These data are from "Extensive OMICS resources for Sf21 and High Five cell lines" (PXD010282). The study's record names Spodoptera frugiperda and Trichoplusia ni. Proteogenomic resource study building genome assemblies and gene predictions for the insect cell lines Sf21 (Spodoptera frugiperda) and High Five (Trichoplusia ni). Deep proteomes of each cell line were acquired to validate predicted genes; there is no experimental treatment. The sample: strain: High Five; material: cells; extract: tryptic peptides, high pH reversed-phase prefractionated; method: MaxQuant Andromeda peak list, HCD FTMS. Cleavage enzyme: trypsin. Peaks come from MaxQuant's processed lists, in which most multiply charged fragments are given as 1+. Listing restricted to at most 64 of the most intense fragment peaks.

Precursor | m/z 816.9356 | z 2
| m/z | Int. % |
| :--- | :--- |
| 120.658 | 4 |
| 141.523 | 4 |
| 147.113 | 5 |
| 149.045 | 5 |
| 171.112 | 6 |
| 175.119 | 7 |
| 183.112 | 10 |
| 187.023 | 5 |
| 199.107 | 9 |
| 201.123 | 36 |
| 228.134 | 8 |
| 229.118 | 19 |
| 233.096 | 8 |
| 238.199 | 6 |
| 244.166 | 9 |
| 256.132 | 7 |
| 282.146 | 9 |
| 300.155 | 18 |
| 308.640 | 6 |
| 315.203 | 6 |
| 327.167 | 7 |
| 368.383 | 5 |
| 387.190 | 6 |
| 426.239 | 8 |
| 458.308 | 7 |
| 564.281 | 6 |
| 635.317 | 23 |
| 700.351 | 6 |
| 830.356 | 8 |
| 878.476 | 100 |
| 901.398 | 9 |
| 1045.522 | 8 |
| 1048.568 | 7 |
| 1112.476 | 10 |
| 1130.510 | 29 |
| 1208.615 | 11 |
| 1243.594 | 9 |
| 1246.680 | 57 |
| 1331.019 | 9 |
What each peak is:
mz,ion
147.113,y1+
171.112,int(VA)
199.107,int(PT)
201.123,a2+
229.118,b2+
244.166,y2+
282.146,b3-H2O+
300.155,b3+
315.203,y3+
387.190,b4+
564.281,int(PGFYV)
635.317,int(PGFYVA)
878.476,y8+
1246.680,y12+
Candidate: EVASPTGLPGFYVAPK
Certainty: firm, 99%
Formula: C77H117N17O22
Calculated mass: 1631.8559 Da
Precursor mass error: +0.5 ppm
Explained intensity: 60%
Backbone bonds with an ion: 7 of 15
Observed mass: 1631.857 Da
Order not shown by the fragments: E1-V2, P5-L8, P9-V13